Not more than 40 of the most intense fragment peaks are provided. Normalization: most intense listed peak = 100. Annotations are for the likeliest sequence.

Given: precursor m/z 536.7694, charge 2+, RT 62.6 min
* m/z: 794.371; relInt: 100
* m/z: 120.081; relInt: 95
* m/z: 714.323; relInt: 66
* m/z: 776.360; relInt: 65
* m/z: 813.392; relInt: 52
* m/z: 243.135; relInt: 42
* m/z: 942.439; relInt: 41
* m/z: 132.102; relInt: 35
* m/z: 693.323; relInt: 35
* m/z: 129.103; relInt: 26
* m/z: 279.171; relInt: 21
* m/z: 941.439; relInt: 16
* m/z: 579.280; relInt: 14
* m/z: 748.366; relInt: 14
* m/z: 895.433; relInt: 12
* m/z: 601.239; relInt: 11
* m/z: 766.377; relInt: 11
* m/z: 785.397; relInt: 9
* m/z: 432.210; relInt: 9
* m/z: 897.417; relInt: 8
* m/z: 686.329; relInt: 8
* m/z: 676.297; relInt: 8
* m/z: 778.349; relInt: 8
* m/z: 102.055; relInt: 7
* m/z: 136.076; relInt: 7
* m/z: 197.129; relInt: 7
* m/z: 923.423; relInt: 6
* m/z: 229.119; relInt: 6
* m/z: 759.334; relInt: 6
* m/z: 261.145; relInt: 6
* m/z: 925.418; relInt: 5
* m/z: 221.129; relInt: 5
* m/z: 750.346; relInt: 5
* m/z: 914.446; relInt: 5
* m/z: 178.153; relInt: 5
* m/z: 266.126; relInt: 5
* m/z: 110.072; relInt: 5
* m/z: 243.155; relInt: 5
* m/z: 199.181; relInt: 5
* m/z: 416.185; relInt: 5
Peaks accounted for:
imm. F: 120.081
y1+: 132.102
y2+: 279.171
b4+: 432.210
b5+: 579.280
b6-NH3+: 676.297
b6+: 693.323
a7+: 766.377
b7-H2O+: 776.360
b7+: 794.371
b8-H2O+: 923.423
b8+: 941.439
Rank 1: KTSDFNTFL
Chance of being right: 0.99
Other contenders: none close
Molecular formula: C49H73N11O16
Mass error: +0.5 ppm
Intensity explained: 52%
Cleavages seen: 5 of 8
Taxon: Homo sapiens
Residues whose order the peaks leave open: K1-D4

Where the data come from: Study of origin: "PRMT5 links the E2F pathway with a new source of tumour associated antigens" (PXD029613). The sample material stems from Homo sapiens. Experimental condition: strain: HCT116; material: colon cancer cells. Digestion protocol: none (no protease). The instrument used was Orbitrap Fusion Lumos.